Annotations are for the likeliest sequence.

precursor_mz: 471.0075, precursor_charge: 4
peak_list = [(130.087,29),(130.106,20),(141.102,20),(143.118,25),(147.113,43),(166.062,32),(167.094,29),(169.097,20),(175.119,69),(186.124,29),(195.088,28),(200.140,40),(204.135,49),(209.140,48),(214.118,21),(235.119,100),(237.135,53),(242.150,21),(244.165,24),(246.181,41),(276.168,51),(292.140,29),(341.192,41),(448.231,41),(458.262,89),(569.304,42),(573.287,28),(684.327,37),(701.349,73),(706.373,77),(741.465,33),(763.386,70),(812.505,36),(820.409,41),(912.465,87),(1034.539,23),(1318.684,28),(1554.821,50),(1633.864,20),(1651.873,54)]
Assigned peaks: 763.386 y_7, 204.135 y_2, 147.113 y_1, 569.304 y_5, 448.231 int. PHVN, 341.192 y_3, 186.124 y_2-H2O, 130.087 y_1-NH3, 1034.539 y_10
First choice: [+57.0215]-TKPHVNIGTIGHIDHGK
How sure: uncertain
Other candidates: TKPHVNIGTIGH[+57.0215]IDHGK [outside chance]; TKPH[+57.0215]VNIGTIGHIDHGK [outside chance]; TK[+57.0215]PHVNIGTIGHIDHGK [outside chance]

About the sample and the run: Sample origin: Streptomyces rimosus subsp. rimosus. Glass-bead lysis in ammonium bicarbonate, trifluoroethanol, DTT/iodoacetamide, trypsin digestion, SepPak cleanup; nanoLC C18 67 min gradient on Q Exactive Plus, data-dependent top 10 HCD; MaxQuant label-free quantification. Proteolytic enzyme: trypsin. The peak lists were processed by MaxQuant, which moves fragments of known charge to their 1+ m/z.